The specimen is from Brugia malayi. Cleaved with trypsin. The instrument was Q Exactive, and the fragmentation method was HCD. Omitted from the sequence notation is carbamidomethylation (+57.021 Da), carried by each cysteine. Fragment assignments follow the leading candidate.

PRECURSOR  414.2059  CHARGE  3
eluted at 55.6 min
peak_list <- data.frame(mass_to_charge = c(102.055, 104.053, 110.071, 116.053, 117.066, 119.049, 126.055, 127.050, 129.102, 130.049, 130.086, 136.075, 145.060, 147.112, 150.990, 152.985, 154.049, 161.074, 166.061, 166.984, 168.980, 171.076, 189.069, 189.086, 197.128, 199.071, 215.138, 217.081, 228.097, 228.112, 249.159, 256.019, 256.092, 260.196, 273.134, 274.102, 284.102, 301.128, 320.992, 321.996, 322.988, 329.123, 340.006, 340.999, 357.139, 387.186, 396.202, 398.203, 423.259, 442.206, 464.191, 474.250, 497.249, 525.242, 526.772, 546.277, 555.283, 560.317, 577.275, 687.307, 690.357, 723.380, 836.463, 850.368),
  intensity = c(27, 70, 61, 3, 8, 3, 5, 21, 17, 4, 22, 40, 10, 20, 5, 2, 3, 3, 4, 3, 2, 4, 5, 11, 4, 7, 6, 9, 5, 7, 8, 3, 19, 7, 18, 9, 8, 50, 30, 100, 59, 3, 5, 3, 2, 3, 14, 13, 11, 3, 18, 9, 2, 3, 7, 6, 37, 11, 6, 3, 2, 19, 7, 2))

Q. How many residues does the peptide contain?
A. The peptide has 10 residues.

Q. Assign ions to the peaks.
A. y1 +K (147.112), y2 +L (260.196), y3 +Y (423.259), y4 +H (560.317), y5 +Y (723.380), y6 +I (836.463), y8^2 +SE (526.772), y9^2 +G (555.283), b2 +MG (189.069), y1-H2O (129.102), y1-NH3 (130.086), y7-H2O^2 (474.250), y9-H2O^2 (546.277), a2 (161.074), int(GSE-H2O) (256.092), int(GSE) (274.102), int(GSEI) (387.186), int(YHY) (464.191), int(IYHY) (577.275), imm(E) (102.055), imm(M) (104.053), imm(H) (110.071), imm(Y) (136.075)

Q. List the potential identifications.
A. {"MGSEIYHYLK": 0.99}

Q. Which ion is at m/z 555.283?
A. That's y9^2 at m/z 555.283, in other words the last 9 residues (GSEIYHYLK), charge 2+.

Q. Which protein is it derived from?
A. Enolase (W5XWA0), residues 184 to 193 (shared; other genes: 3).